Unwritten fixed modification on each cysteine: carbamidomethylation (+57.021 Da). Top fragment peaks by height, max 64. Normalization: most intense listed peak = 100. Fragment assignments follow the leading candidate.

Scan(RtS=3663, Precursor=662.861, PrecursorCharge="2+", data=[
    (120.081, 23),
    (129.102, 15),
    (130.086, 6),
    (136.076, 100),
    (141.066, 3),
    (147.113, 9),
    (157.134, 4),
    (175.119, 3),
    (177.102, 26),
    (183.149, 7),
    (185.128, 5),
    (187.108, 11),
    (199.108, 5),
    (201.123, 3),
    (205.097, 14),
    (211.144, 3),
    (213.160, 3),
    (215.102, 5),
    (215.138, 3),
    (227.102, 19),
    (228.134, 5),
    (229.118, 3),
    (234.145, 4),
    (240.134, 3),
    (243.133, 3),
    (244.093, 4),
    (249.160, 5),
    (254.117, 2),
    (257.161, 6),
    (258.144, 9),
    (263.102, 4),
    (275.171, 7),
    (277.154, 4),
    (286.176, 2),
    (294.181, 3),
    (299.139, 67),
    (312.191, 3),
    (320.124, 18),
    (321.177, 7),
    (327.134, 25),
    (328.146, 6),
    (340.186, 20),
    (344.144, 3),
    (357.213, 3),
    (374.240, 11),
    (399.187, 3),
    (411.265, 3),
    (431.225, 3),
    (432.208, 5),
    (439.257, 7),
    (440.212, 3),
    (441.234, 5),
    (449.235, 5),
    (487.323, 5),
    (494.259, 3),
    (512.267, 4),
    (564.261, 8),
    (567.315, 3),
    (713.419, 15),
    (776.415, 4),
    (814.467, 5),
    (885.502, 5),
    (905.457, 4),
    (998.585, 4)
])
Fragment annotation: 147.113: y1 | 275.171: y2 | 374.240: y3 | 487.323: y4 | 713.419: y6 | 357.213: y6++ | 814.467: y7 | 885.502: y8 | 998.585: y9 | 327.134: b2 | 129.102: y1-H2O | 130.086: y1-NH3 | 257.161: y2-H2O | 258.144: y2-NH3 | 299.139: a2 | 157.134: LA-CO internal | 185.128: LA internal | 199.108: TP internal | 213.160: IV internal | 215.138: EI-CO internal | 227.102: PE internal | 228.134: VQ internal | 243.133: EI internal | 249.160: YL-CO internal | 277.154: YL internal | 286.176: LAT internal | 340.186: PEI internal | 399.187: ATPE internal | 439.257: PEIV internal | 441.234: TPEI internal | 567.315: PEIVQ internal | 136.076: immonium Y
Top candidate: YYLATPEIVQK
Conf.: 99%
PTMs: none | Matched intensity: 66% | Bond coverage: 8 of 10 | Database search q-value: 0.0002 | Source protein: Pyruvate ferredoxin/flavodoxin oxidoreductase family protein (TDE_0665, Q73PY0) | Order not fixed by the main ion series: P6-E7
Probable second peptide in the scan: GFDVELVDQSSK, 2+, precursor 662.32. Ions: 205.097: b2 | 234.145: y2 | 320.124: b3 | 321.177: y3 | 449.235: y4 | 564.261: y5 | 776.415: y7 | 905.457: y8

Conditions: The sample analysed here came from Treponema denticola ATCC 35405. Digestion enzyme: trypsin. Acquired on Q Exactive.